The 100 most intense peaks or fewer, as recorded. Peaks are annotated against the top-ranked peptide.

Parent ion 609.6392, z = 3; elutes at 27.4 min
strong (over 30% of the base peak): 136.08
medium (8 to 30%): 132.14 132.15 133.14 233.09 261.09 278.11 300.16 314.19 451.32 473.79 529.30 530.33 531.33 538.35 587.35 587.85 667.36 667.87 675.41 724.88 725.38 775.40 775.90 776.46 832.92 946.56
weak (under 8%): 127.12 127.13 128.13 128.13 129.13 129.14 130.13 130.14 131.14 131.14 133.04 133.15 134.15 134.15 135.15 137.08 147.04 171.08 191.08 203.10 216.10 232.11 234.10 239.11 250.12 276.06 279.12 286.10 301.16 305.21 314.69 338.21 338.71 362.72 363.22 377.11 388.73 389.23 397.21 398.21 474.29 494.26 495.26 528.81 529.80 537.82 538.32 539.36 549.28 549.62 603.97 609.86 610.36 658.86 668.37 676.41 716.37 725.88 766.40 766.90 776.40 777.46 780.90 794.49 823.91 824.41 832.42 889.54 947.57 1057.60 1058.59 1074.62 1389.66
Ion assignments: [(127.12, "reporter ion"), (127.13, "reporter ion"), (128.13, "reporter ion"), (128.13, "reporter ion"), (129.13, "reporter ion"), (129.14, "reporter ion"), (130.13, "reporter ion"), (130.14, "reporter ion"), (131.14, "reporter ion"), (131.14, "reporter ion"), (132.14, "reporter ion"), (132.15, "reporter ion"), (133.04, "Imm-C(cam)"), (133.14, "reporter ion"), (133.15, "reporter ion"), (134.15, "reporter ion"), (134.15, "reporter ion"), (135.15, "reporter ion"), (136.08, "Imm-Y"), (137.08, "Imm-Y isotope"), (216.10, "NT internal"), (239.11, "TH internal"), (250.12, "a2"), (261.09, "b2-NH3"), (276.06, "DC[Carbamidomethyl] internal"), (278.11, "b2"), (279.12, "b2 isotope"), (305.21, "tag ion"), (338.21, "y3²⁺"), (338.71, "y3²⁺ isotope"), (377.11, "TDC[Carbamidomethyl] internal"), (388.73, "y4²⁺"), (389.23, "y4²⁺ isotope"), (451.32, "y1"), (473.79, "y6²⁺"), (474.29, "y6²⁺ isotope"), (528.81, "y7-H2O²⁺"), (529.30, "y7-NH3²⁺"), (529.80, "y7-NH3²⁺ isotope"), (537.82, "y7²⁺"), (538.32, "y7²⁺ isotope"), (538.35, "y2"), (539.36, "y2 isotope"), (587.35, "y8²⁺"), (587.85, "y8²⁺ isotope"), (603.97, "prec-NH3³⁺"), (658.86, "y9-NH3²⁺"), (667.36, "y9²⁺"), (667.87, "y9²⁺ isotope"), (668.37, "y9²⁺ 2nd isotope"), (675.41, "y3"), (676.41, "y3 isotope"), (716.37, "y10-NH3²⁺"), (724.88, "y10²⁺"), (725.38, "y10²⁺ isotope"), (725.88, "y10²⁺ 2nd isotope"), (766.40, "y11-H2O²⁺"), (766.90, "y11-H2O²⁺ isotope"), (775.40, "y11²⁺"), (775.90, "y11²⁺ isotope"), (776.40, "y11²⁺ 2nd isotope"), (776.46, "y4"), (777.46, "y4 isotope"), (823.91, "y12-NH3²⁺"), (824.41, "y12-NH3²⁺ isotope"), (832.42, "y12²⁺"), (832.92, "y12²⁺ isotope"), (889.54, "y5"), (946.56, "y6"), (947.57, "y6 isotope"), (1057.60, "y7-NH3"), (1058.59, "y7-NH3 isotope"), (1074.62, "y7")]
Candidate: YNTDC[Carbamidomethyl]VQGLTHSK[TMTpro]
Estimated confidence: high, 99%
Competing matches: none
Calculated monoisotopic mass: 1825.8953 Da
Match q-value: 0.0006
Organism: Mus musculus
Precursor neutral mass: 1825.896 Da
Residues whose order the peaks leave open: none

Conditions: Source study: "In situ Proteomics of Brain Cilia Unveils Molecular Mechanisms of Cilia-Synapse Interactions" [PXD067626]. Origin (species): Mus musculus. Recorded for this sample: extract: streptavidin-enriched biotinylated proteins; fraction: fraction 4. Enzymatic digestion was performed using trypsin. Peptide fragmentation: HCD.